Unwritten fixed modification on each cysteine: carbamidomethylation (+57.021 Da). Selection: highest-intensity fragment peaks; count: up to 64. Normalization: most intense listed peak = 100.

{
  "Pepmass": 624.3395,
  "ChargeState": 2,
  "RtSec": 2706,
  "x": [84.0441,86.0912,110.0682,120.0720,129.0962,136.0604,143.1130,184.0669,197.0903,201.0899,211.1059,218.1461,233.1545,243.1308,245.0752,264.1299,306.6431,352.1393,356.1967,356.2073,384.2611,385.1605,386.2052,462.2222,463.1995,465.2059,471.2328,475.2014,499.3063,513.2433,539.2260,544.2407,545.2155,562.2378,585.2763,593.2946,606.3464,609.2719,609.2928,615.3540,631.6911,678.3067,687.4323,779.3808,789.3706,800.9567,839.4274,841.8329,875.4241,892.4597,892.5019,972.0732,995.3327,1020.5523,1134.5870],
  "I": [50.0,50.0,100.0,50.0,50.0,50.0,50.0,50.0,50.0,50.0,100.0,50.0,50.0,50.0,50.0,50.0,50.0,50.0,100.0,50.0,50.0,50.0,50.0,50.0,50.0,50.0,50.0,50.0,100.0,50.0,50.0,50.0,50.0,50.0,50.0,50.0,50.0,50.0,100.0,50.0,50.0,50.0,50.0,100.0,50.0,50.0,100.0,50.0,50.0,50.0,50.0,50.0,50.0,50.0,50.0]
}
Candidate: INQIAVFEDAK
Est. probability: 99%
Not ruled out: none in contention
Modified residues: none | Chemical formula: C56H90N14O18 | Calculated mass: 1246.6558 Da | Precursor mass error: +7.0 ppm | Matched intensity: 23% | Cleavages seen: 7 of 10 | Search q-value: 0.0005 | Precursor neutral mass: 1246.664 Da | Stretches of unproven order: A5-V6, E8-D9, A10-K11
Explained peaks: {"211.11": "b(2)-NH3", "356.20": "b(3)", "609.29": "y(5)", "779.38": "y(7)", "84.04": "imm. E-H2O", "218.15": "y(2)", "462.22": "y(4)", "892.46": "y(8)", "1020.55": "y(9)", "1134.59": "y(10)"}

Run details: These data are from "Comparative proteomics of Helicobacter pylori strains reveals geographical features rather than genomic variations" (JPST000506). Protease for the digest: trypsin.